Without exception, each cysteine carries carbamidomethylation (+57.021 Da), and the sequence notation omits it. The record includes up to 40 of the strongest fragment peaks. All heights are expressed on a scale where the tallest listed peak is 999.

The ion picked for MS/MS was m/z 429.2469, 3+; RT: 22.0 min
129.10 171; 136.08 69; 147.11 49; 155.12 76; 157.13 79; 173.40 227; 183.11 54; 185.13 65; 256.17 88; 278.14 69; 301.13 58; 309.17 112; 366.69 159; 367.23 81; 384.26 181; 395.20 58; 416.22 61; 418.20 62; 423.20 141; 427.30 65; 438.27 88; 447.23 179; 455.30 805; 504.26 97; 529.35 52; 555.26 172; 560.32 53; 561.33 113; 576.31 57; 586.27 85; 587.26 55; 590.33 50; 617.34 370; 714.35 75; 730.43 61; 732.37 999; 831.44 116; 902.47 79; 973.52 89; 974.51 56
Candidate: KAIAAVN[+0.9840]GLHYK
How sure: 0.99
Modifications: deamidation on N7; Elemental formula: C59H96N16O16; Mass error: -0.1 ppm; Explained intensity: 76%; Protein match: Periplasmic binding protein domain-containing protein (FEAC_28220, A0A0D8FQN3); Precursor neutral mass: 1284.719 Da; Stretches of unproven order: K1-I3, H10-Y11
Peaks accounted for: 147.11 (y1), 447.23 (y3), 560.32 (y4), 617.34 (y5), 309.17 (y5++), 732.37 (y6), 366.69 (y6++), 831.44 (y7), 416.22 (y7++), 902.47 (y8), 973.52 (y9), 384.26 (b4), 455.30 (b5), 129.10 (y1-H2O), 183.11 (b2-NH3), 367.23 (b4-NH3), 438.27 (b5-NH3), 427.30 (a5), 157.13 (int(AI-CO)), 185.13 (int(AI)), 256.17 (int(AIA)), 301.13 (int(HY)), 423.20 (int(N[+0.9840]GLH)), 136.08 (imm. Y)

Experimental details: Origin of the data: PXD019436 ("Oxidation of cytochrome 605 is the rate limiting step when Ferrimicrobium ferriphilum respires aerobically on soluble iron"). Biological source: Ferrimicrobium acidiphilum DSM 19497. Recorded for this sample: run type: fraction series; strain: DSM 19497; material: cells; fraction: basic reverse phase fraction 08. Cleaved with trypsin. The measurements used Orbitrap Fusion as the mass spectrometer and HCD for fragmentation.